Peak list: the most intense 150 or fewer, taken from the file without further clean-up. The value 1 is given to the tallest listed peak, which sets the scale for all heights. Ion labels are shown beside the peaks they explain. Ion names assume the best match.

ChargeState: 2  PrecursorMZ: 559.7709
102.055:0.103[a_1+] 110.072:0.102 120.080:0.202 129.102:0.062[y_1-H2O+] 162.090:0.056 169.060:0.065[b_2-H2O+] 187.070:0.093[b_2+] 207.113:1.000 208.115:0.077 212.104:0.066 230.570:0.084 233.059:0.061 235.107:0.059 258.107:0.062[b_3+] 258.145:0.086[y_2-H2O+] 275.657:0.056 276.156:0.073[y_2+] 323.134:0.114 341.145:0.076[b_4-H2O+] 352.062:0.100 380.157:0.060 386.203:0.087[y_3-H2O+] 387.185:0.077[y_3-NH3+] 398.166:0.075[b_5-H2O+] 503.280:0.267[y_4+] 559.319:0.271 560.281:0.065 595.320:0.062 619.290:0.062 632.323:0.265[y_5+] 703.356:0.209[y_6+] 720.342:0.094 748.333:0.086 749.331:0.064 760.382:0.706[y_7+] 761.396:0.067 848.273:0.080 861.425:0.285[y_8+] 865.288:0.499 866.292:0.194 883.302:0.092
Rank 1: EGATGAEVQEK
Chance of being right: 99%
Modified residues: none; Chemical formula: C45H75N13O20; Calculated mass: 1117.5251 Da; Mass error: +1.9 ppm; Bonds covered: 7 of 10; Precursor neutral mass: 1117.527 Da; Residues whose order the peaks leave open: E1-G2, V8-Q9, E10-K11

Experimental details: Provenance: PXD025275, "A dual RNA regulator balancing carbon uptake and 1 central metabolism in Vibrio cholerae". The sample comes from Vibrio cholerae O1 biovar El Tor str. N16961. Anti-FLAG co-immunoprecipitation from mid-log LB cultures; SP3 cleanup, reduction, alkylation, trypsin digestion; nanoLC on Acclaim PepMap C18 (50 cm) coupled to Q Exactive Plus; Proteome Discoverer SequestHT search. Conditions of this sample: material: cell lysate immunoprecipitate; genotype: wild type with empty vector control; treatment: anti-FLAG pull-down; medium: LB; time: mid-log phase. Peptides were generated by digestion with trypsin. The mass spectrometer used was Q Exactive Plus, with HCD as the fragmentation method.